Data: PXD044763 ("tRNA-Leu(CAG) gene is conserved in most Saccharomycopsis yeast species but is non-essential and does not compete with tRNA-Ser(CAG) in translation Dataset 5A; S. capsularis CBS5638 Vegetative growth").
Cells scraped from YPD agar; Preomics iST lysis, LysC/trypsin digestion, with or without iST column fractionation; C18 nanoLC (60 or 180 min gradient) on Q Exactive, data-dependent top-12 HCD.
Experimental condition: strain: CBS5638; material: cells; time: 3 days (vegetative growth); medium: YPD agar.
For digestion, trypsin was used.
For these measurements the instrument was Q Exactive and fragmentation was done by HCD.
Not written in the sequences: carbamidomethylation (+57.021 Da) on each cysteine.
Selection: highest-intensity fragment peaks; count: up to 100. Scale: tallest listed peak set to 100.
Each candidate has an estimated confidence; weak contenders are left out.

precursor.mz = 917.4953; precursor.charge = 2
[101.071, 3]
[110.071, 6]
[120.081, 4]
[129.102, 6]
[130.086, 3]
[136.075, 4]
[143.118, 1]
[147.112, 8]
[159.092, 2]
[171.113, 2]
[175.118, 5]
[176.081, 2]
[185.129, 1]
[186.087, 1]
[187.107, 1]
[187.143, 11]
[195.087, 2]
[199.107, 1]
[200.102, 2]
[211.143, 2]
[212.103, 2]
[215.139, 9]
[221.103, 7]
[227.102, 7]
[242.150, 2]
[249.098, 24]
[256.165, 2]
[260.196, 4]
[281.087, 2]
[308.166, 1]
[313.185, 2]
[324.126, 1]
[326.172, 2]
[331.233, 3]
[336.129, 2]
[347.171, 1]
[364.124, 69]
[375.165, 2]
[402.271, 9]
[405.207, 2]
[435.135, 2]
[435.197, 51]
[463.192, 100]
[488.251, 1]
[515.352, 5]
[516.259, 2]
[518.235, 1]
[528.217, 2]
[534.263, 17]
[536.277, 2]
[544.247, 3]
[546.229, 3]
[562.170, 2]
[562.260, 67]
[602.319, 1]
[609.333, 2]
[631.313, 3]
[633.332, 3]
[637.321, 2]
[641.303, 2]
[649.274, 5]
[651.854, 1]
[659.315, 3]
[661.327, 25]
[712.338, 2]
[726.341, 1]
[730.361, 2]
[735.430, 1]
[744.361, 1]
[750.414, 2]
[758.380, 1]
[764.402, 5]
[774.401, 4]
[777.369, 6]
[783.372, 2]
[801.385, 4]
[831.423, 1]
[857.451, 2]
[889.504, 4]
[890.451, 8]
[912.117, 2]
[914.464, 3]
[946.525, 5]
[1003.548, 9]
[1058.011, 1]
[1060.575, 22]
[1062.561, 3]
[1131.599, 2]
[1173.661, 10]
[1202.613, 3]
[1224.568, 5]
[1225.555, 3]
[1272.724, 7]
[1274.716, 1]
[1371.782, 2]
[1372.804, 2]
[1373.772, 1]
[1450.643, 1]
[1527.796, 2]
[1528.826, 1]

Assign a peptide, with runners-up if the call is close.
[Gln->pyro-Glu]-QHDVVVIGGGPGGYIAAIK [0.99]

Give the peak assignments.
imm(Q) 101.071
imm(H) 110.071
y(1)-H2O 129.102
y(1)-NH3 130.086
imm(Y) 136.075
IG-CO internal 143.118
y(1) 147.112
IG internal 171.113
IA internal 185.129
GGP internal 212.103
a(2) 221.103
b(2) 249.098
IAA internal 256.165
y(2) 260.196
y(3) 331.233
a(3) 336.129
b(3) 364.124
PGGY internal 375.165
y(4) 402.271
a(4) 435.197
b(4) 463.192
PGGYI internal 488.251
y(5) 515.352
a(5) 534.263
b(5)-H2O 544.247
b(5) 562.260
a(6) 633.332
b(6) 661.327
y(7) 735.430
b(7) 774.401
b(8) 831.423
y(9) 889.504
y(10) 946.525
y(11) 1003.548
y(12) 1060.575
y(13) 1173.661
y(14) 1272.724
y(15) 1371.782

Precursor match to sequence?
Using the theoretical m/z of 917.4965, one obtains an error of -1.3 ppm.

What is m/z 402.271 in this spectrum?
m/z 402.271 = y(4); the last 4 residues (AAIK), charge 1+.

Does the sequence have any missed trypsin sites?
It has none.

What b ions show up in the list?
b2, b3, b4, b5, b6, b7 and b8.